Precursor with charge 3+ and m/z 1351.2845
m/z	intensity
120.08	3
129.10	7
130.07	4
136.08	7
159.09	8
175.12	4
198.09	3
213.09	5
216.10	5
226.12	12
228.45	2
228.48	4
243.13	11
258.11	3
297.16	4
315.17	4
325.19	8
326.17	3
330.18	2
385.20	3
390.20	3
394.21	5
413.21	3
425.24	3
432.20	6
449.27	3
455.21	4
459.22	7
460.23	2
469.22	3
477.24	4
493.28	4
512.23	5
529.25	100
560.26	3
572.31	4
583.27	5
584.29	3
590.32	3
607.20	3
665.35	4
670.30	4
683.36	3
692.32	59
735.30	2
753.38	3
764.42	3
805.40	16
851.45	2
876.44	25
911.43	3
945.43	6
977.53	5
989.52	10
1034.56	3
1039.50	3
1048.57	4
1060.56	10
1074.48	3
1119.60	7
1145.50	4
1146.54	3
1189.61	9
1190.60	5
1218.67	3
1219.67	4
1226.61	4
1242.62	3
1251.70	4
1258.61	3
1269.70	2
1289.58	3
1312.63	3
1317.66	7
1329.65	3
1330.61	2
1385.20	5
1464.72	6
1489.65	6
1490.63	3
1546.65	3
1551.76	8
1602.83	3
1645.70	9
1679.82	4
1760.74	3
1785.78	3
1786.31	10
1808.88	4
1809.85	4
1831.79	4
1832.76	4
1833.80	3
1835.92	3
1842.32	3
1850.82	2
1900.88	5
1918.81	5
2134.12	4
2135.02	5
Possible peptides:
* MSDSADKPIDNDAEGVWSPDIEQSFQEALAIYPPCGR (99%)
Chemical formula: C175H263N45O62S2; Monoisotopic mass: 4050.8252 Da; Cleavages seen: 21 of 36; From protein: Transcriptional enhancer factor TEF-1 (TEAD1, P28347); Protein's organism: Homo sapiens; Neutral mass: 4050.832 Da; Order taken from the database: M1-D6, P8-I9, D10-G15, P19-I21, P34-G36
What each peak is:
mz,ion
120.08,imm. F
136.08,imm. Y
159.09,imm. W
175.12,y1+
198.09,internal QS-H2O
213.09,internal PD
216.10,internal QS
243.13,internal IE
258.11,internal EQ
315.17,internal ADK
326.17,internal PID
413.21,internal SPDI
432.20,y4+
455.21,internal PDIE
512.23,y5-NH3+
529.25,y5+
583.27,internal PDIEQ
607.20,b6+
670.30,internal PDIEQS
692.32,y6+
735.30,b7+
805.40,y7+
876.44,y8+
945.43,b9+
989.52,y9+
1060.56,y10+
1189.61,y11+
1317.66,y12+
1464.72,y13+
1546.65,b15+
1551.76,y14+
1645.70,b16+
1679.82,y15+
1808.88,y16+
1831.79,b17+
1918.81,b18+

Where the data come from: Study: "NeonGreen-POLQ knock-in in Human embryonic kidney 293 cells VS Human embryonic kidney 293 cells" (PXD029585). Origin (species): Homo sapiens. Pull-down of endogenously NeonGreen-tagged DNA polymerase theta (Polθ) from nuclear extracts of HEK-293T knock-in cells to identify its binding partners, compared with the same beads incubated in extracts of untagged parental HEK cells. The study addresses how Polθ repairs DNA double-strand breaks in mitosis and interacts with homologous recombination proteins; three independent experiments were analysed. The sample: strain: HEK-293T; material: nuclear extract; extract: mNeonGreen-Trap immunoprecipitation. Digested with trypsin. Data were collected with HCD fragmentation on Orbitrap Exploris 480.